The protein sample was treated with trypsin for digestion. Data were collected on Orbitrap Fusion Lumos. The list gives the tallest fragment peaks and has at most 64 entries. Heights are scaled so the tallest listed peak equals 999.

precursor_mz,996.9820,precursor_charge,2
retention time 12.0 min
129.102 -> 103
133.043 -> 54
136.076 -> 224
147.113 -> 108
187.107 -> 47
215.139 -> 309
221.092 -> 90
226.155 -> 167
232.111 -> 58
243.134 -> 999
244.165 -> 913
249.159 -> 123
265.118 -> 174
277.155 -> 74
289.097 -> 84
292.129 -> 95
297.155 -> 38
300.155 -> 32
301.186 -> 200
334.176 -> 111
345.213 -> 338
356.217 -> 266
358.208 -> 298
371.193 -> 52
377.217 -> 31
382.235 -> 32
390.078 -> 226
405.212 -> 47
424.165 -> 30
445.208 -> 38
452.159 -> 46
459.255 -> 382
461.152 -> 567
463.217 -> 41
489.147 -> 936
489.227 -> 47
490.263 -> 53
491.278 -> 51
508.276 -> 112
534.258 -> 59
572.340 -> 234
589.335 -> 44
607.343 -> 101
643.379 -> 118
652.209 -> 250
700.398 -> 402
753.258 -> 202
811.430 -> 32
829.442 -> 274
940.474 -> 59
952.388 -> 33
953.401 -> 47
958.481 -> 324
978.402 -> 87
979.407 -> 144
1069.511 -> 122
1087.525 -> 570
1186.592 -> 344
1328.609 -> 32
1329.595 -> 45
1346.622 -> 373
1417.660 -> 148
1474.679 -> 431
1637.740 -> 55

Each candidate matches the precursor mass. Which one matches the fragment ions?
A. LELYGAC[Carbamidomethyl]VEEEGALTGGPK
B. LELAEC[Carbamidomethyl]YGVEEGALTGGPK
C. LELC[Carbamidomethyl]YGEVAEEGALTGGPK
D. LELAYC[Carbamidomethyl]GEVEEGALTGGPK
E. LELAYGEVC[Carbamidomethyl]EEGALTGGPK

A, which is LELYGAC[Carbamidomethyl]VEEEGALTGGPK. Matched ions (b and y): 18 for A, 13 for B, 13 for C, 14 for D and 14 for E.

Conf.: confident, 99%
Labelled peaks:
243.134,b2
244.165,y2
1087.525,y11
1474.679,y15
700.398,y8
459.255,y5
1346.622,y13
1186.592,y12
958.481,y10
215.139,a2
358.208,y4
829.442,y9
356.217,b3
572.340,y6
136.076,imm. Y
301.186,y3
226.155,y2-H2O
1417.660,y14
249.159,internal LY-CO
1069.511,y11-H2O
643.379,y7
334.176,internal LYG
147.113,y1
129.102,y1-H2O
292.129,internal YGA
221.092,internal YG
289.097,internal GAC[Carbamidomethyl]
277.155,internal LY
940.474,y10-H2O
1637.740,y16
133.043,imm. C(cam)
371.193,internal EGAL
405.212,internal LYGA
452.159,internal YGAC[Carbamidomethyl]
1329.595,y13-NH3
463.217,internal ELYG
811.430,y9-H2O
1328.609,y13-H2O